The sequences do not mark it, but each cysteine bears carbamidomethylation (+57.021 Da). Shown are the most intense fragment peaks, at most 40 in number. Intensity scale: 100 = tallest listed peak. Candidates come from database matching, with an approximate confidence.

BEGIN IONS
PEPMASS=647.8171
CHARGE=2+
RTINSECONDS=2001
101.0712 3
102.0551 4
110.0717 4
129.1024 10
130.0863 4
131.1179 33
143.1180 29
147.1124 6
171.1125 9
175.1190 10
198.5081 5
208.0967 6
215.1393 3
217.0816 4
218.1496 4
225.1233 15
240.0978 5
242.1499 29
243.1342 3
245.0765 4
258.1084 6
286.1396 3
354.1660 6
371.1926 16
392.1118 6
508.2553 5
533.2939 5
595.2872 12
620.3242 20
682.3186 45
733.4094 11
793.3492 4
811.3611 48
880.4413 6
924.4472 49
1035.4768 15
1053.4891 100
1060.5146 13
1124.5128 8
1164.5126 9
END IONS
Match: LQELESSTMTR
Probability correct: 99%
PTMs: none | Intensity explained: 68% | Cleavages seen: 7 of 10 | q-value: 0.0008 | Protein's organism: Schistosoma mansoni | Residues the ladder does not order: L1-Q2, T8-T10
Interpreted peaks: 101.0712 (Q immonium) | 102.0551 (E immonium) | 175.1190 (y1) | 215.1393 (int. EL-CO) | 217.0816 (int. ES) | 225.1233 (b2-NH3) | 240.0978 (int. QE-H2O) | 242.1499 (b2) | 243.1342 (int. EL) | 258.1084 (int. QE) | 354.1660 (b3-NH3) | 371.1926 (b3) | 508.2553 (y4) | 595.2872 (y5) | 682.3186 (y6) | 793.3492 (y7-H2O) | 811.3611 (y7) | 924.4472 (y8) | 1035.4768 (y9-H2O) | 1053.4891 (y9) | 1164.5126 (y10-NH3)

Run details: In terms of species, the sample is from Schistosoma mansoni. Recorded for this sample: material: esophageal fragment; time: adult, 45 days after mouse infection. The digestion used trypsin.